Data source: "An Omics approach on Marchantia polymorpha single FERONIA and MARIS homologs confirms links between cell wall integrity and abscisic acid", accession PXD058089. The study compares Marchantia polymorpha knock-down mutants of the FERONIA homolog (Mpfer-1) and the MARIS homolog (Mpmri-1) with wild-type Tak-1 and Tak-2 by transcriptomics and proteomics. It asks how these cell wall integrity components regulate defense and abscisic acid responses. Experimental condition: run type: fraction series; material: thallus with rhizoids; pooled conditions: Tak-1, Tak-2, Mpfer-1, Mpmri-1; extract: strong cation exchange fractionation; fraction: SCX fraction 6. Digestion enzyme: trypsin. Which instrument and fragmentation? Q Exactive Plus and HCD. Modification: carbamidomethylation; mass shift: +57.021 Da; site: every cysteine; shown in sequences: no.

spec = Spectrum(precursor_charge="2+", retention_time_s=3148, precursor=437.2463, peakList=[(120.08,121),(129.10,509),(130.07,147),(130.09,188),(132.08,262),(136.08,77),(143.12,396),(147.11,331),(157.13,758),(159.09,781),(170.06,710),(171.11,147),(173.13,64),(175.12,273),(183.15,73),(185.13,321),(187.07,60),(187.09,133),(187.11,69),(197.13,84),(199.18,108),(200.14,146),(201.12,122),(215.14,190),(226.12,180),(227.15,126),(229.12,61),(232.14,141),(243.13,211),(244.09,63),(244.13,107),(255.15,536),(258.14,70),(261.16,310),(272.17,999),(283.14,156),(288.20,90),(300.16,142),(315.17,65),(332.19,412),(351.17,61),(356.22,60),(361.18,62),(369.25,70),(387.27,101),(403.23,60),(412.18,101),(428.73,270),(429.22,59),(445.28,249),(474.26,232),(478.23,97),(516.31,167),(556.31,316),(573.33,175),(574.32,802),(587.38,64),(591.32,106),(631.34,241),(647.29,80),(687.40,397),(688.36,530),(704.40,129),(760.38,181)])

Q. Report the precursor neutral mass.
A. Result 872.478 Da; calc: (m/z − 1.00728) × 2.

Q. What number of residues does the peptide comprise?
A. 7 residues in total.

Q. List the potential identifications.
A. WIEIANK, 99%

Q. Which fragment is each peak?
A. 272.17 a2+, 574.32 y5+, 159.09 W immonium, 129.10 y1-H2O+, 332.19 y3+, 687.40 y6+, 147.11 y1+, 556.31 y5-H2O+, 261.16 y2+, 428.73 prec-NH3++, 445.28 y4+, 130.09 y1-NH3+, 244.13 y2-NH3+, 315.17 y3-NH3+, 356.22 internal IEI

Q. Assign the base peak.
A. The peak at m/z 272.17 is the ion a2+, which here means the first 2 residues (WI), charge 1+, minus CO.

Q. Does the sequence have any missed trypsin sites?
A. No missed sites.

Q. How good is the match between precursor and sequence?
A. Referenced to the computed m/z of 437.2451, the error is +2.8 ppm.